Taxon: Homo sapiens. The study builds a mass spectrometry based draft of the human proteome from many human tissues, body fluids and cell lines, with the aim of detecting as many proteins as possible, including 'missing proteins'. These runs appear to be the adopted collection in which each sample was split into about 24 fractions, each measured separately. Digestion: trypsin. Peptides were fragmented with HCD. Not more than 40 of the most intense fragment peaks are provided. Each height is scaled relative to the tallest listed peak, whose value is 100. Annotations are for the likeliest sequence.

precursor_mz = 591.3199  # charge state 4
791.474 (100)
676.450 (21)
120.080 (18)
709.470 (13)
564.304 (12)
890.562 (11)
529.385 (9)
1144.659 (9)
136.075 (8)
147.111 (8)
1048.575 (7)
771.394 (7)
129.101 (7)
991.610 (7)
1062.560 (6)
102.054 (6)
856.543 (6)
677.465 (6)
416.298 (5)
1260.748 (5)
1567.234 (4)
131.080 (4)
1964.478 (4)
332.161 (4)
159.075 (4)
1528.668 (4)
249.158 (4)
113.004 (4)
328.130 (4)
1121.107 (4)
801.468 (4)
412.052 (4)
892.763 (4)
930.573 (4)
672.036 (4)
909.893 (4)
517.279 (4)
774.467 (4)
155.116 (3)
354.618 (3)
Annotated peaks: y1+ +K (147.111) | y3+ +RL (416.298) | y4+ +I (529.385) | y5+ +F (676.450) | y6+ +D (791.474) | y7+ +V (890.562) | y8+ +T (991.610) | b10++ (564.304) | y1-H2O+ (129.101) | Imm-F (120.080)
Likeliest peptide: ALNRNSDRSIPM(+15.99)TVDFIRLK
Probability correct: 0.90
Elemental formula: C101H172N32O31S
Precursor mass error: -3.5 ppm
Bond coverage: 8 of 19
Species: Homo sapiens
Neutral mass: 2361.250 Da
Order taken from the database: A1-I10, P11-M12, R18-L19